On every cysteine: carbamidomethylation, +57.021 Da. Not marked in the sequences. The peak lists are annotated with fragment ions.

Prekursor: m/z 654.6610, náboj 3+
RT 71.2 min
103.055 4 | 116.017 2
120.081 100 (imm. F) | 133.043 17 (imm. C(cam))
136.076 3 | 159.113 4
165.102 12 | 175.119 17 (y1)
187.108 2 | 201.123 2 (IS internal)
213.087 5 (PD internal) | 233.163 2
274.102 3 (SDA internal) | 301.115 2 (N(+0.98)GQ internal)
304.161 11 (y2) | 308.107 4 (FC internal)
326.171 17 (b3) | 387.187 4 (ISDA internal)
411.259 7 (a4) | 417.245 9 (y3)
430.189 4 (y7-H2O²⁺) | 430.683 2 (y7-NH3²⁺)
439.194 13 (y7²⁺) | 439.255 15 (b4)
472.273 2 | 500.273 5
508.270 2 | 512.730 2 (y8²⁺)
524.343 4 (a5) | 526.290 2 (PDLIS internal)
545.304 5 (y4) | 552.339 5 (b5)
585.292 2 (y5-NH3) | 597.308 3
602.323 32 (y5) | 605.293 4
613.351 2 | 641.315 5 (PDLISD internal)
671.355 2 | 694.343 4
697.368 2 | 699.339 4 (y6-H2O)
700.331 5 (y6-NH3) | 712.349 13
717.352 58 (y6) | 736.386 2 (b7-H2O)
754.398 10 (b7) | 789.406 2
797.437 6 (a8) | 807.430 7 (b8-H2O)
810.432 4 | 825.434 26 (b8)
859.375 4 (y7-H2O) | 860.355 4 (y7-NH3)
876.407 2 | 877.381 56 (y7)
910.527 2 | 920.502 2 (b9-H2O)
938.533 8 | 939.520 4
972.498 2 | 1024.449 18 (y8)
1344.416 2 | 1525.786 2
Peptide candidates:
1) LPDLISDALFCN(+0.98)GQIER, probability 0.99
Error: +2.4 ppm
Bonds covered: 13 of 16
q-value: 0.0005
Neutral mass: 1960.961 Da
Order taken from the database: L1-D3, S6-D7

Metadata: Species listed for the study: Mus musculus and Rattus norvegicus. Cleavage enzyme: trypsin.